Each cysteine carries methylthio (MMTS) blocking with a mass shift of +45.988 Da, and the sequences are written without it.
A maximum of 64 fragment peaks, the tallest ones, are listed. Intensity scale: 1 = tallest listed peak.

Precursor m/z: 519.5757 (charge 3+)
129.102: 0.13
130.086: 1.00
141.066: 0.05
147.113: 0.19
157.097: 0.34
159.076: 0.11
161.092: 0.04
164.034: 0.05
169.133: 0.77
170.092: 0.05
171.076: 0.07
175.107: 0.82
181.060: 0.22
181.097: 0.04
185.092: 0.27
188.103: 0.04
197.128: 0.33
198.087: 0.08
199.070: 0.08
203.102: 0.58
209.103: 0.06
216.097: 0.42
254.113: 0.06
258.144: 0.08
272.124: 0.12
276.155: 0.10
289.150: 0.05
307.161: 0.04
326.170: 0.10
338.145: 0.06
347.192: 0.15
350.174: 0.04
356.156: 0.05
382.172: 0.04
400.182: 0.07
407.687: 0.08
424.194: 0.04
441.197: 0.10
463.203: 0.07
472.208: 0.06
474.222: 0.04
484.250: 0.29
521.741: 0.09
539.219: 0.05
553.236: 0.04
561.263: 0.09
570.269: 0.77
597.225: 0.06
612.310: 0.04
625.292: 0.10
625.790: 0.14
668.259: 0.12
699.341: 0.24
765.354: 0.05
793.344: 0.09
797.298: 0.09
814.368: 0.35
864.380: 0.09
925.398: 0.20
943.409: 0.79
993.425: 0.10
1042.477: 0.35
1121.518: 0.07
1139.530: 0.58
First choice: TTSQPVEDSQHAEK
Match confidence: 0.99
Modified residues: none
Elemental formula: C63H101N19O27
Error: -4.0 ppm
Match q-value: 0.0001
Fragment annotation: 129.102 -> y1-H2O; 130.086 -> y1-NH3; 147.113 -> y1; 169.133 -> int PV-CO; 175.107 -> a2; 185.092 -> b2-H2O; 188.103 -> int SQ-CO; 197.128 -> int PV; 198.087 -> int SQ-H2O; 203.102 -> b2; 209.103 -> int HA; 216.097 -> int SQ; 258.144 -> y2-H2O; 272.124 -> b3-H2O; 276.155 -> y2; 326.170 -> int PVE; 338.145 -> int HAE; 347.192 -> y3; 350.174 -> y6 2+; 400.182 -> b4-H2O; 407.687 -> y7 2+; 424.194 -> int SQHA; 441.197 -> int PVED; 463.203 -> y8-H2O 2+; 472.208 -> y8 2+; 484.250 -> y4; 521.741 -> y9 2+; 561.263 -> y10-H2O 2+; 570.269 -> y10 2+; 612.310 -> y5; 625.292 -> y11-H2O 2+; 625.790 -> y11-NH3 2+; 699.341 -> y6; 814.368 -> y7; 925.398 -> y8-H2O; 943.409 -> y8; 1042.477 -> y9; 1121.518 -> y10-H2O; 1139.530 -> y10

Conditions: The sample derives from Marchantia polymorpha. Proteins were subjected to digestion with trypsin. The instrument in this experiment was Orbitrap Exploris 480; ions were fragmented by HCD.